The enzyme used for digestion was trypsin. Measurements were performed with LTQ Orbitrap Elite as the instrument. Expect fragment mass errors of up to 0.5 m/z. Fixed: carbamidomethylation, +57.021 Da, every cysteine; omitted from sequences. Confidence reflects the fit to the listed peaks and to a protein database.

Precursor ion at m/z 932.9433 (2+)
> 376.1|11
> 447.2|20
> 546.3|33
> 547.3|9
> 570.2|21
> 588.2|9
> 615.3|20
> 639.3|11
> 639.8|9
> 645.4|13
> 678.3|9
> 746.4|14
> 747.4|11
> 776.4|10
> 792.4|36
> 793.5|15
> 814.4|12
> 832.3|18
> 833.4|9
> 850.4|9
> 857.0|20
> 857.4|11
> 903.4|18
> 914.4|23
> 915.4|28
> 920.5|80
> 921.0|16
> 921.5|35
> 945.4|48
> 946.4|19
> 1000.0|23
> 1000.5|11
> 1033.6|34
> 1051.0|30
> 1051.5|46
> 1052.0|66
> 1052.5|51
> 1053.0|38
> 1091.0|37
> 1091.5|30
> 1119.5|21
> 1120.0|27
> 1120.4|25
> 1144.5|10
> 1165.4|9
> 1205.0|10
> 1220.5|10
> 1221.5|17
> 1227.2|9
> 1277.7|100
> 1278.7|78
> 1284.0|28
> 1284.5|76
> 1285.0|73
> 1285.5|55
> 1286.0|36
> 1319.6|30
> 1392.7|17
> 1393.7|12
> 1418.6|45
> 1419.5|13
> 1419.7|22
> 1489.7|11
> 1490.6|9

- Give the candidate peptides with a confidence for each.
  (pyro)-QMETDPFIQFVVANDK [99%]

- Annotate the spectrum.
  376.1 = y3; 447.2 = y4; 546.3 = y5; 547.3 = y5 isotope; 570.2 = b5-H2O; 588.2 = b5; 639.3 = y11++; 645.4 = y6; 792.4 = y7; 793.5 = y7 isotope; 832.3 = b7; 833.4 = b7 isotope; 903.4 = y8-NH3; 920.5 = y8; 945.4 = b8; 946.4 = b8 isotope; 1033.6 = y9; 1220.5 = b10; 1277.7 = y11; 1278.7 = y11 isotope; 1319.6 = b11; 1392.7 = y12; 1393.7 = y12 isotope; 1418.6 = b12; 1419.5 = b12 isotope; 1489.7 = b13; 1490.6 = b13 isotope